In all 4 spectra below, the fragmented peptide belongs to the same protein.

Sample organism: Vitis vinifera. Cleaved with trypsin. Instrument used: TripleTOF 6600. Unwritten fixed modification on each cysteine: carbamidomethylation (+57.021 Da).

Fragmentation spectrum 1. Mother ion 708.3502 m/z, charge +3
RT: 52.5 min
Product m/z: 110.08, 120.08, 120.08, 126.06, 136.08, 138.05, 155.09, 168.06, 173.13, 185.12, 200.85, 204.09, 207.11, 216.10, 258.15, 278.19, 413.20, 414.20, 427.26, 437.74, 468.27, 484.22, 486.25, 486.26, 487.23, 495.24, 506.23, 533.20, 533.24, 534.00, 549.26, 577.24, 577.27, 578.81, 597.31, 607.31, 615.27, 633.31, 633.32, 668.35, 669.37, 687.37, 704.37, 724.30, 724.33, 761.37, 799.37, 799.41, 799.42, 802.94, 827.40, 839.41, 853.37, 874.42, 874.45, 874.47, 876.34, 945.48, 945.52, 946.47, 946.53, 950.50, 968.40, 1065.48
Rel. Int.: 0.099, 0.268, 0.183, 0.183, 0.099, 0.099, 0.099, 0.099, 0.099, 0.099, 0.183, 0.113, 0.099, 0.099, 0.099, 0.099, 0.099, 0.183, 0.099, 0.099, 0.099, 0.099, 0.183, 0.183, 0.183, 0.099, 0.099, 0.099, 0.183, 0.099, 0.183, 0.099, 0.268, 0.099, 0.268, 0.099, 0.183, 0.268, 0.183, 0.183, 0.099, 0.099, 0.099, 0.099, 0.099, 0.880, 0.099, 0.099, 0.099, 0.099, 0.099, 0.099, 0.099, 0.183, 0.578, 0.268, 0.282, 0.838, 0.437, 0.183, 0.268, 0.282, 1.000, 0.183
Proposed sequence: TPTNYFEDPIAIGAFHAMK
Reliability: almost certain
Identified fragments:
968.40: b8
761.37: y7
945.48: y9
874.45: y8
577.27: b5
120.08: F immonium
414.20: b4
486.25: y4
549.26: a5
633.32: y5
946.47: y9 M+1
1065.48: b9
136.08: Y immonium
185.12: internal-IA
216.10: internal-TN
413.20: internal-GAFH
437.74: y8++
704.37: y6
724.33: b6
853.37: b7

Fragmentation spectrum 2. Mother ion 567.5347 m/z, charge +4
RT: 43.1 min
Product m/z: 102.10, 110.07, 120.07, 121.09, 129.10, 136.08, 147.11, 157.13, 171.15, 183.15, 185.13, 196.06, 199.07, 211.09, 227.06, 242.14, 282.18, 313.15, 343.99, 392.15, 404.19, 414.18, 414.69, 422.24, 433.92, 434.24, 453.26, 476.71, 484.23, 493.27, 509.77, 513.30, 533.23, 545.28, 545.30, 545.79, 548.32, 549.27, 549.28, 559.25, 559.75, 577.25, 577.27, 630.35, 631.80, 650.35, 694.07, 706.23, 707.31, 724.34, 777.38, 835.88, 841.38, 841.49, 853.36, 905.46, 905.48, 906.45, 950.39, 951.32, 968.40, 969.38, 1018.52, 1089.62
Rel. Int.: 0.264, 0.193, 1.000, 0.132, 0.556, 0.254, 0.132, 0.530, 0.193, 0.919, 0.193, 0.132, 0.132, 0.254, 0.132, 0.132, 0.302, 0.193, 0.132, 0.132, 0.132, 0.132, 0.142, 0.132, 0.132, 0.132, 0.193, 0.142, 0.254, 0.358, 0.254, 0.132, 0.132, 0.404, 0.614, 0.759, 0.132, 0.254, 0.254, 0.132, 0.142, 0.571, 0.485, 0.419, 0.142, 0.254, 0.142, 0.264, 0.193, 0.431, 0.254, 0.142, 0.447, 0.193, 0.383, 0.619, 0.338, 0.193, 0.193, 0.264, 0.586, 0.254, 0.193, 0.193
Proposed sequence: TPTNYFEDPIAIGAFHAM[Oxidation]KK
Reliability: almost certain
Identified fragments:
905.46: y8
545.30: y10++
968.40: b8
129.10: y1-H2O
577.27: b5
724.34: b6
630.35: y5
853.36: b7
493.27: y4
282.18: internal-PIA
136.08: Y immonium
484.23: internal-HAM[Oxidation]K
509.77: y9++
549.27: a5
650.35: y12++
777.38: y6
110.07: H immonium
313.15: internal-PTN
707.31: b6-NH3
906.45: y8 M+1
950.39: b8-H2O
1018.52: y9
1089.62: y10
147.11: y1
242.14: internal-AIG
414.18: b4
422.24: y3
433.92: y12+++
434.24: y12+++ M+1
513.30: y10-CH4SO++
559.25: b5-H2O

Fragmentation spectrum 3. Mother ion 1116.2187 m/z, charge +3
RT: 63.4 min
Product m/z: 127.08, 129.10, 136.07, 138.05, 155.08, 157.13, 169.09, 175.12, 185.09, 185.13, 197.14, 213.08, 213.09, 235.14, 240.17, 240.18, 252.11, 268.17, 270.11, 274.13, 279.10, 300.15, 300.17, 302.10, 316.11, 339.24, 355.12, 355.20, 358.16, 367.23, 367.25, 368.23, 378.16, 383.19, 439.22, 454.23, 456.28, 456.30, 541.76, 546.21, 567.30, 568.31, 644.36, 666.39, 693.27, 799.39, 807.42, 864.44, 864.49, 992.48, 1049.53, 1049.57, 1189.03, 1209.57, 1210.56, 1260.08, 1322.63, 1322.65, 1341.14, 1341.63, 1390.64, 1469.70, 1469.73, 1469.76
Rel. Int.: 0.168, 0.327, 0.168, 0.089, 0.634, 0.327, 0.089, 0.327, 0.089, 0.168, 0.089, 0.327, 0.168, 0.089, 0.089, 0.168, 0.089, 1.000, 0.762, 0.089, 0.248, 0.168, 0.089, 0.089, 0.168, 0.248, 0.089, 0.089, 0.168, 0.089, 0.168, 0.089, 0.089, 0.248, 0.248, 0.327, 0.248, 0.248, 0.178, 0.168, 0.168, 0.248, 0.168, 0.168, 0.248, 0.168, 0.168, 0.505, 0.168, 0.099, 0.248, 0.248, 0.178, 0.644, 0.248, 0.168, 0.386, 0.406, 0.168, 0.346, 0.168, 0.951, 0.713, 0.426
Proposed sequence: AIDPGLVYDADEIDYVKFLCGQGYSTPALR
Reliability: almost certain
Identified fragments:
268.17: internal-PGL
1469.70: b14-H2O
270.11: internal-DPG
1469.73: y13
1209.57: y11
864.44: y8
1322.65: y12
1341.63: y23++ M+1
157.13: a2
175.12: y1
454.23: b5
383.19: internal-IDPG
456.30: y4
1049.53: y10
1210.56: y11 M+1
185.13: b2
300.15: b3
316.11: internal-ADE
358.16: internal-DEI
567.30: b6
644.36: y6
666.39: b7
799.39: y14++
807.42: y7
1341.14: y23++
1390.64: y24++
992.48: y9
367.23: internal-PGLV
378.16: internal-VYD

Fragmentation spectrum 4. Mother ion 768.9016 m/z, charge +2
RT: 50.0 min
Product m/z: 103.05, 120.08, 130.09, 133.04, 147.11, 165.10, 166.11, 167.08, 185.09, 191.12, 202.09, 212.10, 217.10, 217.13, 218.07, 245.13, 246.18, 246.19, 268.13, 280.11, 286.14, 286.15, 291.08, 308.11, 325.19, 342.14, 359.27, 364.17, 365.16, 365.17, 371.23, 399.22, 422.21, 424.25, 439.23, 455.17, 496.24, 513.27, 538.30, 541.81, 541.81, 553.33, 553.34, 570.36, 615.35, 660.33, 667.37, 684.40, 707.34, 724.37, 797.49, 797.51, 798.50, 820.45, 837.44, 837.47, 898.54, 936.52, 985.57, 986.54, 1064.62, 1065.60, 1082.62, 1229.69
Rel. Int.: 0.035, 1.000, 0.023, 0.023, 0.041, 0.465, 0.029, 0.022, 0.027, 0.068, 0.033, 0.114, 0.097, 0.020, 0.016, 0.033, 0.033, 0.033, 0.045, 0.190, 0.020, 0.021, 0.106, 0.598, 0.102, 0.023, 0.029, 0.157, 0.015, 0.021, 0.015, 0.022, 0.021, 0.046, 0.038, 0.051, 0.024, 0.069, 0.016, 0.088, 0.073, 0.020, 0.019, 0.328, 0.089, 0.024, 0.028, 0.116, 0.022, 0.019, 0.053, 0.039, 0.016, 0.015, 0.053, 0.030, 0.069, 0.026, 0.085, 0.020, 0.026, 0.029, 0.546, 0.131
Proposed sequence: FCFPSTLNPNLVK
Reliability: almost certain
Identified fragments:
120.08: F immonium
308.11: b2
1082.62: y10
570.36: y5
280.11: a2
1229.69: y11
684.40: y6
212.10: internal-NP
325.19: internal-LNP
615.35: y11++
985.57: y9
541.81: y10++
513.27: internal-PSTLN
898.54: y8
797.49: y7
455.17: b3
424.25: internal-PNLV
268.13: internal-PST-H2O
147.11: y1
439.23: internal-LNPN
245.13: internal-FP
246.18: y2
1065.60: y10-NH3
359.27: y3
667.37: y6-NH3
1064.62: y10-H2O
133.04: C(cam) immonium
130.09: y1-NH3
399.22: internal-PSTL
217.13: internal-FP-CO
286.14: internal-PST
553.34: y5-NH3
798.50: y7 M+1

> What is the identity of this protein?
Cucumisin (VIT_13s0019g02490, F6HNS9).

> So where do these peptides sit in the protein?
TPTNYFEDPIAIGAFHAMK (280-298), TPTNYFEDPIAIGAFHAMKK (280-299), FCFPSTLNPNLVK (384-396), AIDPGLVYDADEIDYVKFLCGQGYSTPALR (590-619).

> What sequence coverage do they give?
Coverage: 63 of 1485 residues, 4%.